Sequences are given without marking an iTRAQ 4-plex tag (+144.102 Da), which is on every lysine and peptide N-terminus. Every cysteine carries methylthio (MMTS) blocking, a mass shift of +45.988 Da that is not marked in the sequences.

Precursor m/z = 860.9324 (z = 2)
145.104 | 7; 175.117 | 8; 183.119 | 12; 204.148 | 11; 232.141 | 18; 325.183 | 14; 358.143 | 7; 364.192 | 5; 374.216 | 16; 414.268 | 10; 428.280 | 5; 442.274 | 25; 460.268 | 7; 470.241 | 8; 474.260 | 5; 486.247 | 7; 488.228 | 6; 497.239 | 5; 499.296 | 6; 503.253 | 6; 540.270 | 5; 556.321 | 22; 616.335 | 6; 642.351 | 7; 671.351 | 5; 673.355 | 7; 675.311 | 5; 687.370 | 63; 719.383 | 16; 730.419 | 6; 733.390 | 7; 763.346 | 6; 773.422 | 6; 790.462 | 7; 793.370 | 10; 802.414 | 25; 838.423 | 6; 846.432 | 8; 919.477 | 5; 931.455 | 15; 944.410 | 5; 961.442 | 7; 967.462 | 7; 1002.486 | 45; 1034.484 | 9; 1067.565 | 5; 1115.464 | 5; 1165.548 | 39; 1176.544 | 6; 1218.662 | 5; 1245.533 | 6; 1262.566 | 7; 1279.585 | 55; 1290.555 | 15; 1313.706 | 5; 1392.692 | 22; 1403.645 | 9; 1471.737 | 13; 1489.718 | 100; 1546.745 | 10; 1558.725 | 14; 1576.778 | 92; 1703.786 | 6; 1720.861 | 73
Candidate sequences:
  SPLNYAEDALEQAR (99%)
Mods: only the fixed ones; Elemental formula: C71[13C]3H117N20[15N]O26; Explained intensity: 62%; Backbone bonds with an ion: 12 of 13
Assignments: y1 at 175.117 | y3 at 374.216 | y4 at 503.253 | y5 at 616.335 | y6 at 687.370 | y7 at 802.414 | y8 at 931.455 | y9 at 1002.486 | y10 at 1165.548 | y11 at 1279.585 | y12 at 1392.692 | y13 at 1489.718 | b1 at 232.141 | b3 at 442.274 | b4 at 556.321 | b5 at 719.383 | b7 at 919.477 | b8 at 1034.484 | b13 at 1546.745 | y11-NH3 at 1262.566 | y13-H2O at 1471.737 | a1 at 204.148 | precursor at 1720.861

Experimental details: Taxon: Acidithiobacillus ferrooxidans ATCC 53993. Sample conditions: strain: ATCC 53993; material: cells; itraq mix: control (114), adapted to 100 mM CdSO4 (115), 60 min shock in 75 mM CdSO4 (116). Protein cleavage by trypsin. The instrument used was TripleTOF 5600.